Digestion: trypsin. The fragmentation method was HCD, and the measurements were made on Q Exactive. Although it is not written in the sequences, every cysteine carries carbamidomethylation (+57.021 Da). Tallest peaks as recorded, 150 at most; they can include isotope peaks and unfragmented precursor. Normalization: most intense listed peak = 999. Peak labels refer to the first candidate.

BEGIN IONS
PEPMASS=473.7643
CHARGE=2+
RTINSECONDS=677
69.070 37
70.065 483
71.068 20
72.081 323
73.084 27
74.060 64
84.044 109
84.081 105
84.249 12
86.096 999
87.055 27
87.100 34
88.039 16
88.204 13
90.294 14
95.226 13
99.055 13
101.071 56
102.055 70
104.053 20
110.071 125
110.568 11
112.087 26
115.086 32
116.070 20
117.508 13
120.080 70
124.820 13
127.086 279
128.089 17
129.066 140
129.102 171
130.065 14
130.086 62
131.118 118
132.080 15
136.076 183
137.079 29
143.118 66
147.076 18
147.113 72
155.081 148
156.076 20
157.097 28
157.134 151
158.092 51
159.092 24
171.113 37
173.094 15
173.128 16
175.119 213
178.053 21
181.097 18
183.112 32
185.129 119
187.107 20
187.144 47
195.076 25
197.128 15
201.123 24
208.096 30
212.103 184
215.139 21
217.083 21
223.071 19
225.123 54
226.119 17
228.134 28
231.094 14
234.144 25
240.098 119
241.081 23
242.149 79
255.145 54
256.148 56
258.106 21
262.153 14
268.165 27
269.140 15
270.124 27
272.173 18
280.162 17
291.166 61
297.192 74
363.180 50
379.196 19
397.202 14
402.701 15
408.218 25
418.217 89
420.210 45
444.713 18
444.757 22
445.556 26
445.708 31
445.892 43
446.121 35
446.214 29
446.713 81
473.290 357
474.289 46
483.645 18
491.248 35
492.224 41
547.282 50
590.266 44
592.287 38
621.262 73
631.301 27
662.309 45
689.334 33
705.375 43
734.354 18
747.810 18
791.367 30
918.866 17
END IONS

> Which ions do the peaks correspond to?
y1: 147.113
y2: 234.144
y3: 291.166
y4: 420.210
y5: 491.248
y6: 592.287
y7: 705.375
b2: 242.149
y1-H2O: 129.102
y1-NH3: 130.086
y8-H2O²⁺: 408.218
b2-NH3: 225.123
AEG-H2O internal: 240.098
AEG internal: 258.106
imm T: 74.060
imm E-H2O: 84.044
imm K-NH3: 84.081
imm L/I: 86.096
imm Q: 101.071
imm E: 102.055
imm L/I+i: 87.100

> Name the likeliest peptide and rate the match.
IQLTAEGSK, 99%